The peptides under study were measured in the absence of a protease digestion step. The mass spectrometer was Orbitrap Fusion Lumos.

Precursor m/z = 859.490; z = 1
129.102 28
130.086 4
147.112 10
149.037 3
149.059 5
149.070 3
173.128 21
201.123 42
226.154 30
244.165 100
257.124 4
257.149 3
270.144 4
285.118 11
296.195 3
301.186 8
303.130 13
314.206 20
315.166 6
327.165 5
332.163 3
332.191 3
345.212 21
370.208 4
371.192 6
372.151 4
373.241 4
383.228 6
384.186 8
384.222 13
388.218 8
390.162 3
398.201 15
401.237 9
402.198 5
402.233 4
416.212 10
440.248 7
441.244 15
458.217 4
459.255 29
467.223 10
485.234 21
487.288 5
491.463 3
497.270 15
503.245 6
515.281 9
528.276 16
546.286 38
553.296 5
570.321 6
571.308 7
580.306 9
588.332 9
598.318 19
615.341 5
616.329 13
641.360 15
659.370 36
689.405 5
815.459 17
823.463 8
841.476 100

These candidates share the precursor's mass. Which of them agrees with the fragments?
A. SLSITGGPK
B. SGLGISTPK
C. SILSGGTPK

C, i.e. SILSGGTPK.

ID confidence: 0.99
Ions assigned:
129.102	y1-H2O
147.112	y1
173.128	a2
201.123	b2
226.154	y2-H2O
244.165	y2
303.130	internal-SGGT
314.206	b3
315.166	internal-LSGG
345.212	y3
373.241	a4
383.228	b4-H2O
384.222	y4-H2O
401.237	b4
402.233	y4
440.248	b5-H2O
441.244	y5-H2O
459.255	y5
487.288	a6
497.270	b6-H2O
515.281	b6
528.276	y6-H2O
546.286	y6
588.332	a7
598.318	b7-H2O
616.329	b7
641.360	y7-H2O
659.370	y7
841.476	parent-H2O